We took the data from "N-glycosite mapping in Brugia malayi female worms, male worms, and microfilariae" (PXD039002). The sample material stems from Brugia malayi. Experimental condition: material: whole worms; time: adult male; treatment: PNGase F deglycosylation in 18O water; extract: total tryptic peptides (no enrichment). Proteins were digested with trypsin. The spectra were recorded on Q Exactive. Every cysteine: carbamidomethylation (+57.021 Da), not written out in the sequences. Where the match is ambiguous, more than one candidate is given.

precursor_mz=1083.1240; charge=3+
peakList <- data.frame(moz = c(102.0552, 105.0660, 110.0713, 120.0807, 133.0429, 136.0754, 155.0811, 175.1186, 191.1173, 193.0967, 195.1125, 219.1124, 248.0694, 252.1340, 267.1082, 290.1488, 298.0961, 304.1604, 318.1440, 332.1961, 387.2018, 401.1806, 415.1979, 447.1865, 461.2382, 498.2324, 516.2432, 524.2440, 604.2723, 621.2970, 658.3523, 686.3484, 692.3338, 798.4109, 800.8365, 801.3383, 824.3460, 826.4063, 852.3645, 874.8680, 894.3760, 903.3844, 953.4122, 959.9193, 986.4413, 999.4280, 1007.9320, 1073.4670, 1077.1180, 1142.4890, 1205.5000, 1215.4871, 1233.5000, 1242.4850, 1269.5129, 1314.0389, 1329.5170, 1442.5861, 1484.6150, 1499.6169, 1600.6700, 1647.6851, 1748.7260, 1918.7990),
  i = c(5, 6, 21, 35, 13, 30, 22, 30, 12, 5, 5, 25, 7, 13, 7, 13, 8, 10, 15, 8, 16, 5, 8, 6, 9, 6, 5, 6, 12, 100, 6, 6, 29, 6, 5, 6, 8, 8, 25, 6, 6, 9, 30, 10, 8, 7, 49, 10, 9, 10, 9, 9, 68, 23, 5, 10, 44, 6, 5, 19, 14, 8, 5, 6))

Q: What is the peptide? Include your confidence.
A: FALEVEHCSCPPGYTGLSCETCAPGYER
Confidence: 99%

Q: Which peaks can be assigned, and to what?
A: 102.0552 is Imm-E | 110.0713 is Imm-H | 120.0807 is Imm-F | 133.0429 is Imm-C(cam) | 136.0754 is Imm-Y | 155.0811 is int(PG) | 175.1186 is y1 | 191.1173 is a2 | 195.1125 is int(PP) | 219.1124 is b2 | 248.0694 is int(CS) | 252.1340 is int(PPG) | 267.1082 is int(EH) | 298.0961 is int(HC) | 304.1604 is y2 | 318.1440 is int(PGY) | 332.1961 is b3 | 415.1979 is int(PPGY) | 447.1865 is int(PGYE) | 461.2382 is b4 | 516.2432 is int(PPGYT) | 524.2440 is y4 | 604.2723 is y5-NH3 | 621.2970 is y5 | 692.3338 is y6 | 798.4109 is a7 | 800.8365 is y14(2+) | 801.3383 is y14(2+) 13C | 824.3460 is b14(2+) | 826.4063 is b7 | 852.3645 is y7 | 874.8680 is b15(2+) | 894.3760 is b16-H2O(2+) | 903.3844 is b16(2+) | 953.4122 is y8 | 959.9193 is b17(2+) | 986.4413 is b8 | 999.4280 is y18-NH3(2+) | 1007.9320 is y18(2+) | 1073.4670 is b9 | 1077.1180 is prec-H2O(3+) | 1205.5000 is a10 | 1215.4871 is b10-H2O | 1233.5000 is b10 | 1242.4850 is y10 | 1269.5129 is b22-H2O(2+) | 1314.0389 is b23(2+) | 1329.5170 is y11 | 1442.5861 is y12 | 1484.6150 is b13 | 1499.6169 is y13 | 1600.6700 is y14 | 1647.6851 is b14 | 1748.7260 is b15

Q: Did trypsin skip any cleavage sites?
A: None.

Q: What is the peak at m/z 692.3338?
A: m/z 692.3338 is assigned as y6, that is, the last 6 residues (APGYER), charge 1+.

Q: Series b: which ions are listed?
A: b2, b3, b4, b7, b8, b9, b10, b13, b14, b15, b16, b17 and b23.